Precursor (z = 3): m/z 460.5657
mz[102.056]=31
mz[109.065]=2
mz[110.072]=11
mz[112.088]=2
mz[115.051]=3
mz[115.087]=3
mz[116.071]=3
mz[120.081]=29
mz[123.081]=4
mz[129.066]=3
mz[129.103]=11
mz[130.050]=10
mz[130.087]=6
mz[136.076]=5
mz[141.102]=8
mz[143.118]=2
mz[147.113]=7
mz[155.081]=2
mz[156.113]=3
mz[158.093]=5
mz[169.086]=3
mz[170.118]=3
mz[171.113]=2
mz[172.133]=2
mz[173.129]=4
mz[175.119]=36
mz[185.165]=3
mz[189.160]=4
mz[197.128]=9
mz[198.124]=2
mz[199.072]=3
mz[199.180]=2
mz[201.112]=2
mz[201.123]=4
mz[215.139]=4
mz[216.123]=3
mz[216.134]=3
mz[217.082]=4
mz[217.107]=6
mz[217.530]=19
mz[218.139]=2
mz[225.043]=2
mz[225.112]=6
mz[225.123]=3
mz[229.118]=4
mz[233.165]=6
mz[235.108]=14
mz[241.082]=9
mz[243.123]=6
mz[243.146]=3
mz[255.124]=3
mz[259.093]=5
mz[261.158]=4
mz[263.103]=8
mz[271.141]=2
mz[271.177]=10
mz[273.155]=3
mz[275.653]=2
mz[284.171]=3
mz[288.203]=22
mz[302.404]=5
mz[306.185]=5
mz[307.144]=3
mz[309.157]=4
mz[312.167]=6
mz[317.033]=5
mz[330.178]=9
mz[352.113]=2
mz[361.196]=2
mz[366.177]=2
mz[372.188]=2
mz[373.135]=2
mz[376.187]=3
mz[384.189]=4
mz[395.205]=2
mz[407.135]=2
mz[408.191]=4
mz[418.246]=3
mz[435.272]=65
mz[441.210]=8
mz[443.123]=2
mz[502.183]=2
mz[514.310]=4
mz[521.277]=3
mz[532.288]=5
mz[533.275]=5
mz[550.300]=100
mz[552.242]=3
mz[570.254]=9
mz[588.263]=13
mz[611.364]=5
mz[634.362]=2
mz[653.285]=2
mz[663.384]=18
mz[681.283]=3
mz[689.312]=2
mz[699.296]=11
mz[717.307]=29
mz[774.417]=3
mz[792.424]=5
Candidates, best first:
1. K[GG]SEEEIDFLR: almost certain, 99%
Precursor error: +1.7 ppm | Cleavages seen: 7 of 9 | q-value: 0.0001 | From protein: Eukaryotic translation initiation factor 3 subunit L (EIF3L, Q9Y262) | Location: 207-216 | Organism: Homo sapiens | Observed mass: 1378.675 Da | Residues whose order the peaks leave open: K1-S2
Peak labels: 550.30 y4, 435.27 y3, 175.12 y1, 102.06 imm(E), 120.08 imm(F), 717.31 b5, 288.20 y2, 663.38 y5, 235.11 int. DF-CO, 588.26 b4, 699.30 b5-H2O, 271.18 y2-NH3, 241.08 int. EE-H2O, 330.18 b2, 570.25 b4-H2O, 263.10 int. DF, 441.21 b3-H2O, 233.17 int. FL-CO, 312.17 b2-H2O, 533.28 y4-NH3, 259.09 int. EE, 792.42 y6, 158.09 y1-NH3, 532.29 y4-H2O, 201.12 int. ID-CO, 229.12 int. ID, 217.08 int. SE, 261.16 int. FL, 418.25 y3-NH3, 774.42 y6-H2O, 376.19 int. IDF, 199.07 int. SE-H2O, 275.65 y4++, 689.31 a5, 112.09 imm(R-NH3), 218.14 y3++

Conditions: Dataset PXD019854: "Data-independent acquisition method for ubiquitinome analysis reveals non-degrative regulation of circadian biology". Biological source: Homo sapiens. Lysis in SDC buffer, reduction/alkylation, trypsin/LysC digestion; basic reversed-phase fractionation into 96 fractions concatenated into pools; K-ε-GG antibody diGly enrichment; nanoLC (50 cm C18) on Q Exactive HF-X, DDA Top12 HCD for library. The sample: strain: U2OS; material: cells; treatment: MG132 (proteasome inhibitor); dose: 10 µM; time: 4 h; medium: DMEM with 10% fetal bovine serum; extract: diGly (K-ε-GG) antibody enrichment; fraction: pool P1. The proteins had been digested by trypsin. Spectra were acquired by HCD fragmentation.